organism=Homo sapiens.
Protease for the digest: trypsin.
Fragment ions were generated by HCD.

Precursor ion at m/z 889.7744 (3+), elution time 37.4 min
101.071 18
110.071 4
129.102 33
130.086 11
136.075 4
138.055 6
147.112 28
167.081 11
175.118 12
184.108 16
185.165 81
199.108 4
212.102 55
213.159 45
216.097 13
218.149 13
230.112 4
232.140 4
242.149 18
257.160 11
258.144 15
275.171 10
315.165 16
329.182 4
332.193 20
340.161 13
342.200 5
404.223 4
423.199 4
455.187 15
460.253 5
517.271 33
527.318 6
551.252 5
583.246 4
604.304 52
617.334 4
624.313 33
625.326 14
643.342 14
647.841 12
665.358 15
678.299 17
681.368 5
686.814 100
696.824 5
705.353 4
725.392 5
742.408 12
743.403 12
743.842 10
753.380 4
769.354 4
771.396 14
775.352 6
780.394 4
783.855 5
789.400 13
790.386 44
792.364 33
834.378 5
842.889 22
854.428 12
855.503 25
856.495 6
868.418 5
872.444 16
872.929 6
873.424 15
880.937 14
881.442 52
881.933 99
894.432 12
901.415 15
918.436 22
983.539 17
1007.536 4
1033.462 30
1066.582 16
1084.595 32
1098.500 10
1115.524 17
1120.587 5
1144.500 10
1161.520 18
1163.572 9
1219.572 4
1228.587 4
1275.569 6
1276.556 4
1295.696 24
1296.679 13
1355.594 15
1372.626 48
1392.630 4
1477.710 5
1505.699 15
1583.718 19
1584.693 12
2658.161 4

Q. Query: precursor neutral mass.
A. 2666.301 Da, which is the difference m/z − 1.00728 multiplied by 3.

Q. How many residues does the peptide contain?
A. 24 amino acid residues.

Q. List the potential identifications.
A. LVEGKSQIQTPNPNQDQWSGQNAK, very strong

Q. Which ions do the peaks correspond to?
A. 147.112 y1+ | 218.149 y2+ | 332.193 y3+ | 460.253 y4+ | 517.271 y5+ | 604.304 y6+ | 790.386 y7+ | 918.436 y8+ | 1033.462 y9+ | 1161.520 y10+ | 1275.569 y11+ | 1372.626 y12+ | 686.814 y12++ | 743.842 y13++ | 1583.718 y14+ | 792.364 y14++ | 842.889 y15++ | 1163.572 y21++ | 213.159 b2+ | 342.200 b3+ | 527.318 b5+ | 742.408 b7+ | 855.503 b8+ | 983.539 b9+ | 1084.595 b10+ | 1295.696 b12+ | 129.102 y1-H2O+ | 130.086 y1-NH3+ | 315.165 y3-NH3+ | 901.415 y8-NH3+ | 1144.500 y10-NH3+ | 1355.594 y12-NH3+ | 678.299 y12-NH3++ | 783.855 y14-NH3++ | 834.378 y15-NH3++ | 1219.572 y22-NH3++ | 725.392 b7-NH3+ | 1066.582 b10-H2O+ | 185.165 a2+ | 184.108 internal-PN-CO | 199.108 internal-TP | 212.102 internal-PN | 216.097 internal-SQ | 230.112 internal-QT | 242.149 internal-QI | 329.182 internal-SQI | 340.161 internal-PNQ | 423.199 internal-PNPN | 455.187 internal-PNQD | 551.252 internal-PNPNQ | 583.246 internal-PNQDQ | 101.071 Q immonium